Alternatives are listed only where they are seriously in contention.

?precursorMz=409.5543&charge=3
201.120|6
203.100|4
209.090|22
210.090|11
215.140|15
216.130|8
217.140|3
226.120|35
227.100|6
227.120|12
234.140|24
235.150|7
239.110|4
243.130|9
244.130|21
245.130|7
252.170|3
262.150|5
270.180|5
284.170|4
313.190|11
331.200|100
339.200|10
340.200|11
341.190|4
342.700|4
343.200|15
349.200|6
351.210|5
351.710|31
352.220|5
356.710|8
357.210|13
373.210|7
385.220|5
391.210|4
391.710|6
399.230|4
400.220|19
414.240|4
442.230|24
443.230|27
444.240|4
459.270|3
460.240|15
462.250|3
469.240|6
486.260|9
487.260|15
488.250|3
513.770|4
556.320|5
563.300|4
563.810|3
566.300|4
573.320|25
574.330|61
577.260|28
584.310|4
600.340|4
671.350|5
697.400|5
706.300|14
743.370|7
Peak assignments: [(284.170, "y2"), (385.220, "y3"), (513.770, "y9^2"), (563.300, "y10^2"), (201.120, "b2"), (743.370, "b7"), (340.200, "b3-NH3"), (262.150, "b5-H2O^2")]
Leading candidate: TVRPSSDVTHK, probability 55%
Neutral mass: 1225.641 Da

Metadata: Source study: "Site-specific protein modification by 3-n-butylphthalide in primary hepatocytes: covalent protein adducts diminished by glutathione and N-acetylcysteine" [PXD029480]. Source organism: Rattus norvegicus. Proteolysis was carried out with trypsin. Mass spectrometer used: Q Exactive HF-X.